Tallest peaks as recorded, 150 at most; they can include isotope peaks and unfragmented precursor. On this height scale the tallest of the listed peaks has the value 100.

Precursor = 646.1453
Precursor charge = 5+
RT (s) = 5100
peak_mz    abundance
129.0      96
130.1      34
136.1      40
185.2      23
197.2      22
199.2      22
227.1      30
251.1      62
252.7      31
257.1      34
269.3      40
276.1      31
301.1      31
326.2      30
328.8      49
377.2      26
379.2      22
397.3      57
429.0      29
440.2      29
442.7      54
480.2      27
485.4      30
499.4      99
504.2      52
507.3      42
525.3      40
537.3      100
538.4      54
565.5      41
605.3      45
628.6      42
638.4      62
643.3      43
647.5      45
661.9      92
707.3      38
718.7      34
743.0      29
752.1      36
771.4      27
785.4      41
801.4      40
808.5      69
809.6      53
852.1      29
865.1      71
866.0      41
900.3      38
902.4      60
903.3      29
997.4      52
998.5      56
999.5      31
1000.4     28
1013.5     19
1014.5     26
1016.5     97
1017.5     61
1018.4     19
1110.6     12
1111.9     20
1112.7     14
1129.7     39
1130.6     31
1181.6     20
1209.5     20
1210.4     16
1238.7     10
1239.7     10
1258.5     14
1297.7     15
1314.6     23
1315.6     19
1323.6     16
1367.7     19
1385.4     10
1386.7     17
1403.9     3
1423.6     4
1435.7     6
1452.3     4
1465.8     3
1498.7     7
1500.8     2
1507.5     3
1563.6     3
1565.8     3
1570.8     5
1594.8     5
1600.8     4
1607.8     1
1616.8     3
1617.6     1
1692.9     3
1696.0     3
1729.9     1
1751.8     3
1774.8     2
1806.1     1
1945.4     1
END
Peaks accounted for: 397.3 y3 +HIK, 199.2 y3 2+, 525.3 y4 +Q, 638.4 y5 +I, 801.4 y6 +Y, 902.4 y7 +T, 1016.5 y8 +N, 1129.7 y9 +I, 565.5 y9 2+, 1314.6 y11 +GQ, 1498.7 y13 +IA, 643.3 y17 3+, 504.2 b4, 252.7 b4 2+, 301.1 b5 2+ +P, 1013.5 b9, 752.1 b13 2+, 808.5 b14 2+ +L, 865.1 b15 2+ +L, 129.0 y1-H2O, 1297.7 y11-NH3, 1367.7 y12-H2O, 1594.8 y14-NH3, 1465.8 y26-H2O 2+, 251.1 a2, 379.2 a3 or y3-H2O, 507.3 y4-H2O or b9 2+, 136.1 imm. Y, 903.3 y7 13C, 1017.5 y8 13C, 1130.6 y9 13C, 1315.6 y11 13C
Interpretation: MFKPPMPPSRMDSLLIAGQINTYIQHIK (99%)
PTMs: none
Formula: C146H236N38O38S3
Theoretical neutral mass: 3225.6865 Da
Mass error: +1.1 ppm
Explained intensity: 42%
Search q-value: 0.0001
Protein match: Eukaryotic translation initiation factor 3 subunit H (EIF3H, A0A974CPR7)
Species: Xenopus laevis

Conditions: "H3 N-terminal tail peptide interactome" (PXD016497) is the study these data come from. Organism: Xenopus laevis. The sample: material: egg extract; extract: biotinylated H3.3 N-terminal tail peptide pull-down, streptavidin beads. Proteins were cut into peptides with trypsin. Which instrument and fragmentation? Orbitrap Fusion and HCD. The fragment scans are low resolution (about ±0.5 m/z).